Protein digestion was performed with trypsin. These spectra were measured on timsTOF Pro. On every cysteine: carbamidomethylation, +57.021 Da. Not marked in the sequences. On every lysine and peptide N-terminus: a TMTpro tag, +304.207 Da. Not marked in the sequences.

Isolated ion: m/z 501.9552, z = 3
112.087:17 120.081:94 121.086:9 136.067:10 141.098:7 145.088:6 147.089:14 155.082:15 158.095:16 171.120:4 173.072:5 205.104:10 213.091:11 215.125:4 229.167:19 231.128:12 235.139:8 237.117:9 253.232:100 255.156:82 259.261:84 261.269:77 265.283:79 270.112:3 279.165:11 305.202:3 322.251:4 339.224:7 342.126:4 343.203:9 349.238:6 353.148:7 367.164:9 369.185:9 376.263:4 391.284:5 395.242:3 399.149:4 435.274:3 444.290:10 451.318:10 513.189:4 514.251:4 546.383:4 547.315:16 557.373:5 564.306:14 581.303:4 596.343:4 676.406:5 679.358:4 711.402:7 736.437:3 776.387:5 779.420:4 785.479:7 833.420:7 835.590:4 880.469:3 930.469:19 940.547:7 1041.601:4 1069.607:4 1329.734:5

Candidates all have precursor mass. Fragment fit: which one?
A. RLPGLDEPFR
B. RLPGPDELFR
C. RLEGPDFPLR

Option B, RLPGPDELFR. For the b and y ions, the match counts are 4 for A, 8 for B and 2 for C.

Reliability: confident
Fragment ions:
- 435.27: y3 +LFR
- 564.31: y4 +E
- 776.39: y6 +PD
- 833.42: y7 +G
- 930.47: y8 +P
- 940.55: b6
- 1069.61: b7 +E
- 1329.73: b9 +LF
- 158.10: y1-NH3
- 557.37: b2-NH3
- 1041.60: a7
- 112.09: imm. R-NH3
- 120.08: imm. F
- 121.09: imm. F 13C